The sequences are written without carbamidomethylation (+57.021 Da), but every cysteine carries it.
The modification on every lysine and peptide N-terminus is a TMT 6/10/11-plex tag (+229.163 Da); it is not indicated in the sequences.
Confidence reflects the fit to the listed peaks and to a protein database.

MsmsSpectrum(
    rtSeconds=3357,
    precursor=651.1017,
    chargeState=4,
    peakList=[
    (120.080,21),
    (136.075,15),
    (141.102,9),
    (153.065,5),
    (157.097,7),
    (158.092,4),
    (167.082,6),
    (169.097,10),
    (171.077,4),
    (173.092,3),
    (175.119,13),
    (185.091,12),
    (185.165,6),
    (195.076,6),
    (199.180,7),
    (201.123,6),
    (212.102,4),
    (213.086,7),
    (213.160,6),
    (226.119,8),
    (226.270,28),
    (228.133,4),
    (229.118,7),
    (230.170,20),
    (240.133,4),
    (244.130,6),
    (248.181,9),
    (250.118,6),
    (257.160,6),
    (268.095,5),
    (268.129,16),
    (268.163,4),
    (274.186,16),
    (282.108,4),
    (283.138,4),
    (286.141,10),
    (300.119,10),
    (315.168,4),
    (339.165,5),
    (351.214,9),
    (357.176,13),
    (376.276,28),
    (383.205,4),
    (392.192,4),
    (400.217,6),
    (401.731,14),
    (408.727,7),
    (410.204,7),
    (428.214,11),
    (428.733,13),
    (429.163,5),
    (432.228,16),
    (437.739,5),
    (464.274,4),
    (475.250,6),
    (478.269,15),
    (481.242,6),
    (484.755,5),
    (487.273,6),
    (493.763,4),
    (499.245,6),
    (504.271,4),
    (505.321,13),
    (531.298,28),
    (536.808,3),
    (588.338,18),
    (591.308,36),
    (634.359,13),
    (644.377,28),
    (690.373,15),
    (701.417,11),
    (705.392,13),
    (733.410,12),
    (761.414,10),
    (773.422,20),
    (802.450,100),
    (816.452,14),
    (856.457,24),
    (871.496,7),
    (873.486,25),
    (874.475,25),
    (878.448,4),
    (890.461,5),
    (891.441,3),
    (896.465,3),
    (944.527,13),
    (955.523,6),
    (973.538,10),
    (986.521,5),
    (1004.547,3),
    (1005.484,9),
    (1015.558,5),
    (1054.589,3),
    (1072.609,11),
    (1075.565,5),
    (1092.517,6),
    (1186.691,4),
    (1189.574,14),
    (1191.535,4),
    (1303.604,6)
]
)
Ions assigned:
175.12  y1 +R
274.19  y2 +V
504.27  y4 +TE
591.31  y5 +S
690.37  y6 +V
761.41  y7 +A
890.46  y8 +E
1005.48  y9 +D
1092.52  y10 +S
1189.57  y11 +P
1303.60  y12 +N
432.23  b2 +SD
531.30  b3 +V
644.38  b4 +L
773.42  b5 +E
874.48  b6 +T
973.54  b7 +V
1072.61  b8 +V
158.09  y1-NH3
257.16  y2-NH3
244.13  y4-NH3²⁺
856.46  b6-H2O
955.52  b7-H2O
1054.59  b8-H2O
282.11  int(PSD-H2O)
300.12  int(PSD)
429.16  int(PSDE)
230.17  whole tag
Putative peptide: SDVLETVVLINPSDEAVSTEVR [almost certain, 99%]
Formula: C109[13C]4H190N27[15N]O41
Mass error: +1.1 ppm
Backbone bonds with an ion: 18 of 21
Protein: Microtubule-associated protein 1B (MAP1B, P46821)
Protein positions: 104-125
Organism: Homo sapiens
Order not shown by the fragments: S1-D2, T19-E20

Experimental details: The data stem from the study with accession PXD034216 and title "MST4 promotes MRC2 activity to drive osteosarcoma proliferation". Organism of origin: Homo sapiens. Sample conditions: strain: SaOS-2; material: osteosarcoma cells; tmt mix: MST4 overexpression and empty vector control, three replicates each. Protease for the digest: trypsin. MS2 spectra: HCD, acquired on Orbitrap Fusion.